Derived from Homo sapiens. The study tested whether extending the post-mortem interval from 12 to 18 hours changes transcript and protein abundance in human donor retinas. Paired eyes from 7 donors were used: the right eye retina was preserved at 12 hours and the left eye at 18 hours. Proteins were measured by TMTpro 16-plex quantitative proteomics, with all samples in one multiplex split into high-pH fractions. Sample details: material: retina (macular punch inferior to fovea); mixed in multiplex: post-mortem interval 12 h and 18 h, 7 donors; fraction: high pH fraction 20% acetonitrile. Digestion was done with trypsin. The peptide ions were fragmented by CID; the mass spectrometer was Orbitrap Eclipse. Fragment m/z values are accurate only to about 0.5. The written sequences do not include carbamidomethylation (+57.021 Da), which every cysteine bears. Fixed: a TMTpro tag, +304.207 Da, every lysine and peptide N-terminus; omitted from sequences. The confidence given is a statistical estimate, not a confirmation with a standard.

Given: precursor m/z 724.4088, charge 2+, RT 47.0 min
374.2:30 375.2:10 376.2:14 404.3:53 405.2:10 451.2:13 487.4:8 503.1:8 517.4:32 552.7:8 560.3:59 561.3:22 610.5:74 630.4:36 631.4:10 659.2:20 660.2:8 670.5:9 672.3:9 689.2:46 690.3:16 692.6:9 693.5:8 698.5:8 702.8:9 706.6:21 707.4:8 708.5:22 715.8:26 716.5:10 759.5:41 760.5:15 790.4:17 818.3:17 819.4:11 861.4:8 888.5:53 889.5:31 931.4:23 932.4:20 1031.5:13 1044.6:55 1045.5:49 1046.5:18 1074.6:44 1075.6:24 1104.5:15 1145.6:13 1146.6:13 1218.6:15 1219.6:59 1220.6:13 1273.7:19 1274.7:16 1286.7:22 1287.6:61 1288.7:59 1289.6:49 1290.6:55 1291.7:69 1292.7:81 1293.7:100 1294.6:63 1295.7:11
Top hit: VLLEEGEAQR
Match probability: 99%
Also possible: none
Modified residues: only the fixed ones
Elemental formula: C56[13C]7H107N15[15N]2O21
Error: +1.9 ppm
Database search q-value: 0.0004
Organism: Homo sapiens
Neutral mass: 1446.803 Da
Order not shown by the fragments: none
Peak identities:
- y3, 374.2
- y3 iso1, 375.2
- a1, 376.2
- b1, 404.3
- b1 iso1, 405.2
- y4, 503.1
- b2, 517.4
- y5, 560.3
- y5 iso1, 561.3
- b3, 630.4
- b3 iso1, 631.4
- y6-NH3, 672.3
- y6, 689.2
- y6 iso1, 690.3
- b4, 759.5
- b4 iso1, 760.5
- y7, 818.3
- y7 iso1, 819.4
- b5, 888.5
- b5 iso1, 889.5
- y8, 931.4
- y9, 1044.6
- b7, 1074.6
- b7 iso1, 1075.6
- b8, 1145.6
- b9, 1273.7
- b9 iso1, 1274.7